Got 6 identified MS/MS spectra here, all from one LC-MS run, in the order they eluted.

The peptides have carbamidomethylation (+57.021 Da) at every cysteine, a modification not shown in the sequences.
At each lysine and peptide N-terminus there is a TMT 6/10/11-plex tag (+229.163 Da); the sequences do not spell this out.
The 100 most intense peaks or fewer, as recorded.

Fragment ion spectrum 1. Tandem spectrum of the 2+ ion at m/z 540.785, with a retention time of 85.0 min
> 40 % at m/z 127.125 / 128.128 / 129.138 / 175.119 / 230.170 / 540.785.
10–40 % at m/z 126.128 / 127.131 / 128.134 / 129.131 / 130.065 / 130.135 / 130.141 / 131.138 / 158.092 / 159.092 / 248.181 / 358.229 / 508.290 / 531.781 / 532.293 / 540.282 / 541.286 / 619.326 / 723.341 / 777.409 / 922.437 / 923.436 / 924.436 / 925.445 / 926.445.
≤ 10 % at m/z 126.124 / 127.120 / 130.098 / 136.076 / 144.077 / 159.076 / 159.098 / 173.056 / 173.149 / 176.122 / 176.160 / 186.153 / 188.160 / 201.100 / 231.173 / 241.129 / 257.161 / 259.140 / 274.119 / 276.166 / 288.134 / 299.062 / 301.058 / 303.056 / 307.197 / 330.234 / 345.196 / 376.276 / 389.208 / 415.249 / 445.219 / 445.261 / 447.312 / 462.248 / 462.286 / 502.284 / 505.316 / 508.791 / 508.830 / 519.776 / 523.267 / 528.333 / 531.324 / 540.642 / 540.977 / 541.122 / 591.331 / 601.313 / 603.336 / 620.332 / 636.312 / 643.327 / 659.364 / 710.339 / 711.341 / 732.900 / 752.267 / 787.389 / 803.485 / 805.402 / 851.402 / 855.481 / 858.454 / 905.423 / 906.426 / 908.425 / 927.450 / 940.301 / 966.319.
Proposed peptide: QSSSWTR [very strong, 99%]
Peaks accounted for: 175.119 is y1 +R | 276.166 is y2 +T | 462.248 is y3 +W | 636.312 is y5 +SS | 723.341 is y6 +S | 358.229 is b1 +Q | 445.261 is b2 +S | 532.293 is b3 +S | 619.326 is b4 +S | 805.402 is b5 +W | 158.092 is y1-NH3 | 259.140 is y2-NH3 | 445.219 is y3-NH3 | 601.313 is b4-H2O | 787.389 is b5-H2O | 330.234 is a1 | 591.331 is a4 | 777.409 is a5 | 531.781 is parent-H2O^2+ | 540.785 is parent^2+ | 159.092 is Imm-W | 230.170 is tag ion | 126.124 is tag reporter | 126.128 is tag reporter | 127.120 is tag reporter | 127.125 is tag reporter | 127.131 is tag reporter | 128.128 is tag reporter | 128.134 is tag reporter | 129.131 is tag reporter | 129.138 is tag reporter | 130.135 is tag reporter | 130.141 is tag reporter | 131.138 is tag reporter | 159.098 is y1-NH3 isotope | 176.122 is y1 isotope | 231.173 is tag ion isotope | 541.286 is parent^2+ isotope | 620.332 is b4 isotope

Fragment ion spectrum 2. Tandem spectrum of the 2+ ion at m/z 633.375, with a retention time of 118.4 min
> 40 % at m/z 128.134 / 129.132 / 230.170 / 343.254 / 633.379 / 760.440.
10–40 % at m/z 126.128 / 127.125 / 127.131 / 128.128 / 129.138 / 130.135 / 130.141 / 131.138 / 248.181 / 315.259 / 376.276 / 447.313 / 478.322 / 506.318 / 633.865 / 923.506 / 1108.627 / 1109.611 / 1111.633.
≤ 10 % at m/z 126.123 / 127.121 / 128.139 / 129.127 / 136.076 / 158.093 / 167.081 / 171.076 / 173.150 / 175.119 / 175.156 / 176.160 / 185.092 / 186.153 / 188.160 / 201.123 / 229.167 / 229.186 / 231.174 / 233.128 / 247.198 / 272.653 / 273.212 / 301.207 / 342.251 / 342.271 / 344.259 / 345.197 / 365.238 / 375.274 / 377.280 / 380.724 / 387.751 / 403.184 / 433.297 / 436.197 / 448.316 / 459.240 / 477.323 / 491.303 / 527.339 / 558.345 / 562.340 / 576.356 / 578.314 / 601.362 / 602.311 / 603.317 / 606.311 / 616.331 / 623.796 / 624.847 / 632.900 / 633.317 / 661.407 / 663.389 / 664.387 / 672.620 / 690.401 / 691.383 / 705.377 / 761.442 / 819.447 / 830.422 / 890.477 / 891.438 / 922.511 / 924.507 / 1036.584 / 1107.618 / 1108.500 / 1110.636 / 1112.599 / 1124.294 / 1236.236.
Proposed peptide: LYPSEAK [strong, 90%]
Peaks accounted for: 376.276 is y1 +K | 447.313 is y2 +A | 576.356 is y3 +E | 663.389 is y4 +S | 760.440 is y5 +P | 380.724 is y5^2+ | 923.506 is y6 +Y | 343.254 is b1 +L | 506.318 is b2 +Y | 690.401 is b4 +PS | 819.447 is b5 +E | 890.477 is b6 +A | 558.345 is y3-H2O | 315.259 is a1 | 478.322 is a2 | 633.379 is parent^2+ | 167.081 is int(PS-H2O) | 185.092 is int(PS) | 136.076 is Imm-Y | 230.170 is tag ion | 126.123 is tag reporter | 126.128 is tag reporter | 127.121 is tag reporter | 127.125 is tag reporter | 127.131 is tag reporter | 128.128 is tag reporter | 128.134 is tag reporter | 128.139 is tag reporter | 129.127 is tag reporter | 129.132 is tag reporter | 129.138 is tag reporter | 130.135 is tag reporter | 130.141 is tag reporter | 131.138 is tag reporter | 231.174 is tag ion isotope | 344.259 is b1 isotope | 377.280 is y1 isotope | 448.316 is y2 isotope | 664.387 is y4 isotope | 761.442 is y5 isotope | 924.507 is y6 isotope

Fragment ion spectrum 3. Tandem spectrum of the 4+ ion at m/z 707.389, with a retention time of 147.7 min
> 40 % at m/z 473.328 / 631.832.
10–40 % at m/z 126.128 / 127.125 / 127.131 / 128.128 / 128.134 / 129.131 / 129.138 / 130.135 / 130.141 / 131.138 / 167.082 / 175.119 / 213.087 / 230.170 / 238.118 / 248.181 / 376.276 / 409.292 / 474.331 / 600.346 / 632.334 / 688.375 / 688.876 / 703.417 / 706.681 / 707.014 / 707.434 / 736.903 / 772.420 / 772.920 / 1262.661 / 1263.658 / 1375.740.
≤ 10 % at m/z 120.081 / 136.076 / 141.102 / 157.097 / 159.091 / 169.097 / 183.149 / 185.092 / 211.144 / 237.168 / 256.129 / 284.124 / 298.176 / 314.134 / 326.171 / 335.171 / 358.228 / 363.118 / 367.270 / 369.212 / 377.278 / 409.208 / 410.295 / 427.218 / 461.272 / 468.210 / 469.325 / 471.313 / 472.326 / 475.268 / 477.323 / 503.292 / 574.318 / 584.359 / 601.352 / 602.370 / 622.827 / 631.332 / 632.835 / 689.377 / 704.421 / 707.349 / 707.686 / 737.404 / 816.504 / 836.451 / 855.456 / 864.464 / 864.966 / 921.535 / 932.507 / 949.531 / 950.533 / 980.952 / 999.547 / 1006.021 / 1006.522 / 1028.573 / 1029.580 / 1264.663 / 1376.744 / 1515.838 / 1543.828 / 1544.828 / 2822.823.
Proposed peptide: YRSEALPTDLPAPSAPDLTEPK [very strong, 99%]
Peaks accounted for: 376.276 is y1 +K | 473.328 is y2 +P | 237.168 is y2^2+ | 602.370 is y3 +E | 703.417 is y4 +T | 816.504 is y5 +L | 1028.573 is y7 +PD | 836.451 is b5 | 949.531 is b6 +L | 475.268 is b6^2+ | 574.318 is b8^2+ +PT | 1262.661 is b9 +D | 631.832 is b9^2+ | 1375.740 is b10 +L | 688.375 is b10^2+ | 736.903 is b11^2+ +P | 1543.828 is b12 +A | 772.420 is b12^2+ | 864.464 is b14^2+ +PS | 1006.021 is b17^2+ +APD | 584.359 is y3-H2O | 932.507 is b6-NH3 | 622.827 is b9-H2O^2+ | 855.456 is b14-H2O^2+ | 921.535 is a6 | 1515.838 is a12 | 141.102 is int(PA-CO) | 157.097 is int(PS-CO) | 167.082 is int(PS-H2O) | 169.097 is int(PA) | 183.149 is int(LP-CO) | 185.092 is int(PS) | 211.144 is int(LP) | 213.087 is int(PD) | 238.118 is int(APS-H2O) | 256.129 is int(APS) | 284.124 is int(APD) | 314.134 is int(PTD) | 326.171 is int(DLP) | 427.218 is int(LPTD) | 468.210 is int(PSAPD) | 136.076 is Imm-Y | 230.170 is tag ion | 126.128 is tag reporter | 127.125 is tag reporter | 127.131 is tag reporter | 128.128 is tag reporter | 128.134 is tag reporter | 129.131 is tag reporter | 129.138 is tag reporter | 130.135 is tag reporter | 130.141 is tag reporter | 131.138 is tag reporter | 377.278 is y1 isotope | 474.331 is y2 isotope | 632.334 is b9^2+ isotope | 632.835 is b9^2+ 2nd isotope | 688.876 is b10^2+ isotope | 689.377 is b10^2+ 2nd isotope | 704.421 is y4 isotope | 737.404 is b11^2+ isotope | 772.920 is b12^2+ isotope | 864.966 is b14^2+ isotope | 950.533 is b6 isotope | 1006.522 is b17^2+ isotope | 1029.580 is y7 isotope | 1263.658 is b9 isotope | 1264.663 is b9 2nd isotope | 1376.744 is b10 isotope | 1544.828 is b12 isotope

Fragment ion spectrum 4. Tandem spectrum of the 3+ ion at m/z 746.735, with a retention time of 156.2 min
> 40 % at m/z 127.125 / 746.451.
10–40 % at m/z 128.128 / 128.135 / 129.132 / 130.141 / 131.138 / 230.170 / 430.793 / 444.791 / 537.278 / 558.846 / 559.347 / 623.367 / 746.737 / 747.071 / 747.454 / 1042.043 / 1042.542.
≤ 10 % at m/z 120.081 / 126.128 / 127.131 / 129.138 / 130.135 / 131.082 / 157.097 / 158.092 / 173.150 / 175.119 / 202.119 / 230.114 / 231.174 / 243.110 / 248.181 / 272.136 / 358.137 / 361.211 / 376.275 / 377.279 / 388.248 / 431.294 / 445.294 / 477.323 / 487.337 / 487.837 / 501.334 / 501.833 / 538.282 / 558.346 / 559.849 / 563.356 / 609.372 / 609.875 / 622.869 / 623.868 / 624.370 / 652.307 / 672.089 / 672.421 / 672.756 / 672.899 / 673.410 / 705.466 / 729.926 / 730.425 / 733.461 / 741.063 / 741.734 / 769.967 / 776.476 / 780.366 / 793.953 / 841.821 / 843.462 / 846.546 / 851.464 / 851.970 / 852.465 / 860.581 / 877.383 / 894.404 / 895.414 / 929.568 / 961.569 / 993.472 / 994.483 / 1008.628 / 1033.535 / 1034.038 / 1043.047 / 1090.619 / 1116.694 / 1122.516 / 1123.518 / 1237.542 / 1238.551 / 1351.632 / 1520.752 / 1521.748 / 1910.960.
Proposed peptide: MKGLIDEVNQDFTNR [very strong, 99%]
Peaks accounted for: 175.119 is y1 +R | 537.278 is y4 +FTN | 652.307 is y5 +D | 780.366 is y6 +Q | 894.404 is y7 +N | 993.472 is y8 +V | 1122.516 is y9 +E | 1237.542 is y10 +D | 1520.752 is y13 +GLI | 361.211 is b1 +M | 388.248 is b3^2+ +KG | 444.791 is b4^2+ +L | 501.334 is b5^2+ +I | 1116.694 is b6 +D | 558.846 is b6^2+ | 623.367 is b7^2+ +E | 672.899 is b8^2+ +V | 729.926 is b9^2+ +N | 793.953 is b10^2+ +Q | 851.464 is b11^2+ +D | 158.092 is y1-NH3 | 272.136 is y2-NH3 | 877.383 is y7-NH3 | 741.063 is parent-NH3^3+ | 746.737 is parent^3+ | 243.110 is int(NQ) | 358.137 is int(NQD) | 120.081 is Imm-F | 230.170 is tag ion | 126.128 is tag reporter | 127.125 is tag reporter | 127.131 is tag reporter | 128.128 is tag reporter | 128.135 is tag reporter | 129.132 is tag reporter | 129.138 is tag reporter | 130.135 is tag reporter | 130.141 is tag reporter | 131.138 is tag reporter | 231.174 is tag ion isotope | 445.294 is b4^2+ isotope | 501.833 is b5^2+ isotope | 538.282 is y4 isotope | 559.347 is b6^2+ isotope | 559.849 is b6^2+ 2nd isotope | 623.868 is b7^2+ isotope | 624.370 is b7^2+ 2nd isotope | 730.425 is b9^2+ isotope | 747.071 is parent^3+ isotope | 851.970 is b11^2+ isotope | 852.465 is b11^2+ 2nd isotope | 895.414 is y7 isotope | 994.483 is y8 isotope | 1123.518 is y9 isotope | 1238.551 is y10 isotope | 1521.748 is y13 isotope

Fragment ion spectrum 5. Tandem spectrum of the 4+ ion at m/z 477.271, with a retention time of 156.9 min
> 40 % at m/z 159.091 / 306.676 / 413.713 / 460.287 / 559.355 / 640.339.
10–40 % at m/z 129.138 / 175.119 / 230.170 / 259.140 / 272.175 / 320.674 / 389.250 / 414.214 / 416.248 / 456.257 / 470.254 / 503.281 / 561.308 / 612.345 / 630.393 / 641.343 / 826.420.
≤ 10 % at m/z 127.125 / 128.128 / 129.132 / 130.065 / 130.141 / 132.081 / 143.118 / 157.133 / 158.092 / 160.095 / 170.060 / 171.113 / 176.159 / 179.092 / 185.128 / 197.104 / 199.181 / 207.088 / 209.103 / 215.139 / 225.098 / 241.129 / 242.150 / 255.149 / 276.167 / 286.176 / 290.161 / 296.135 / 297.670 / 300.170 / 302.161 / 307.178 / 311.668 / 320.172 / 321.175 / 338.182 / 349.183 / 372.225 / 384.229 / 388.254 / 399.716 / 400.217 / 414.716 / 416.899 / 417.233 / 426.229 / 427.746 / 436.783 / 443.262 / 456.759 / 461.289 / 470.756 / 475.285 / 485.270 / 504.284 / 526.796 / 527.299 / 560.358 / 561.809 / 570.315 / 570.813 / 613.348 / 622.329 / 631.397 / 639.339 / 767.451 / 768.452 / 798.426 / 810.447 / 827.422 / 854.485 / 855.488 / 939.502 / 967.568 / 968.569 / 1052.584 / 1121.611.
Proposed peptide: WSHWILSHAVALTR [very strong, 99%]
Peaks accounted for: 175.119 is y1 +R | 276.167 is y2 +T | 389.250 is y3 +L | 460.287 is y4 +A | 559.355 is y5 +V | 630.393 is y6 +A | 767.451 is y7 +H | 384.229 is y7^2+ | 854.485 is y8 +S | 427.746 is y8^2+ | 967.568 is y9 +L | 416.248 is b1 +W | 503.281 is b2 +S | 640.339 is b3 +H | 320.674 is b3^2+ | 826.420 is b4 +W | 413.713 is b4^2+ | 939.502 is b5 +I | 470.254 is b5^2+ | 1052.584 is b6 +L | 526.796 is b6^2+ | 570.315 is b7^2+ +S | 426.229 is b8^3+ +H | 158.092 is y1-NH3 | 259.140 is y2-NH3 | 372.225 is y3-NH3 | 443.262 is y4-NH3 | 485.270 is b2-H2O | 622.329 is b3-H2O | 311.668 is b3-H2O^2+ | 1121.611 is b7-H2O | 561.308 is b7-H2O^2+ | 388.254 is a1 | 475.285 is a2 | 612.345 is a3 | 798.426 is a4 | 143.118 is int(AV-CO) | 157.133 is int(AL-CO) | 171.113 is int(AV) | 185.128 is int(AL) | 197.104 is int(SH-CO) | 207.088 is int(SH-H2O) | 209.103 is int(HA) | 215.139 is int(LT) | 225.098 is int(SH) | 242.150 is int(AVA) | 272.175 is int(WI-CO) | 286.176 is int(ALT) | 296.135 is int(SHA) | 300.170 is int(WI) | 320.172 is int(LSH-H2O) | 338.182 is int(LSH) | 159.091 is Imm-W | 230.170 is tag ion | 127.125 is tag reporter | 128.128 is tag reporter | 129.132 is tag reporter | 129.138 is tag reporter | 130.141 is tag reporter | 160.095 is Imm-W isotope | 321.175 is b3^2+ isotope | 414.214 is b4^2+ isotope | 414.716 is b4^2+ 2nd isotope | 461.289 is y4 isotope | 470.756 is b5^2+ isotope | 504.284 is b2 isotope | 527.299 is b6^2+ isotope | 560.358 is y5 isotope | 561.809 is b7-H2O^2+ isotope | 570.813 is b7^2+ isotope | 613.348 is a3 isotope | 631.397 is y6 isotope | 641.343 is b3 isotope | 768.452 is y7 isotope | 827.422 is b4 isotope | 855.488 is y8 isotope | 968.569 is y9 isotope

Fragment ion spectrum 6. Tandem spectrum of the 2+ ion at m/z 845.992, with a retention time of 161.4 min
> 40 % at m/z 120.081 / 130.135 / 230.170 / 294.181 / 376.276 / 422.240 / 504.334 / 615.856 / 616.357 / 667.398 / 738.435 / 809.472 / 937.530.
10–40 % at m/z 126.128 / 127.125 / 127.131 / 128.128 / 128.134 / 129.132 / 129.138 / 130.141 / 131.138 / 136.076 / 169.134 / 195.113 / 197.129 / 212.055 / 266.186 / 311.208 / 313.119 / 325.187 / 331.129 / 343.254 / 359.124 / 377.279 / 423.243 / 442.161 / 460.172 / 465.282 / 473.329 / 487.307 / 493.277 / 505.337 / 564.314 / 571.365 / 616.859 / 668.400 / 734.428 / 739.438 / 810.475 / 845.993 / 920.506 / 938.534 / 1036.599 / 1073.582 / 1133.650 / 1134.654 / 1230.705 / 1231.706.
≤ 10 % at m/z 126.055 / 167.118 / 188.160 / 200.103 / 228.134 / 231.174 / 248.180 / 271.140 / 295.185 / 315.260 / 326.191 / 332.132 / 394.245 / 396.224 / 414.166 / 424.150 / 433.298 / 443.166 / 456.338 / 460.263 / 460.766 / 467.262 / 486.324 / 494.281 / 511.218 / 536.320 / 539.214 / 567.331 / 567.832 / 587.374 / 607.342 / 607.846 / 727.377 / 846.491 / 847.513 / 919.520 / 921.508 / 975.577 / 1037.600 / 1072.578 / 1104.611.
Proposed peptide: LLDYLQENPK [strong, 90%]
Peaks accounted for: 376.276 is y1 +K | 473.329 is y2 +P | 587.374 is y3 +N | 343.254 is b1 +L | 456.338 is b2 +L | 571.365 is b3 +D | 734.428 is b4 +Y | 975.577 is b6 +LQ | 1104.611 is b7 +E | 315.260 is a1 | 845.993 is parent^2+ | 136.076 is Imm-Y | 230.170 is tag ion | 126.128 is tag reporter | 127.125 is tag reporter | 127.131 is tag reporter | 128.128 is tag reporter | 128.134 is tag reporter | 129.132 is tag reporter | 129.138 is tag reporter | 130.135 is tag reporter | 130.141 is tag reporter | 131.138 is tag reporter | 231.174 is tag ion isotope | 377.279 is y1 isotope | 846.491 is parent^2+ isotope

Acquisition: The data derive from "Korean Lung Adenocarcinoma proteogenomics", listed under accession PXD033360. Material from Homo sapiens was analysed. Recorded for this sample: material: lung tissue; clinical group: never-smoker lung adenocarcinoma without EGFR or ALK alteration; extract: tryptic peptides, high-pH reversed-phase fraction, global proteome; fraction: 8. The digesting enzyme was trypsin. Fragmentation was carried out by HCD, with Q Exactive as the instrument.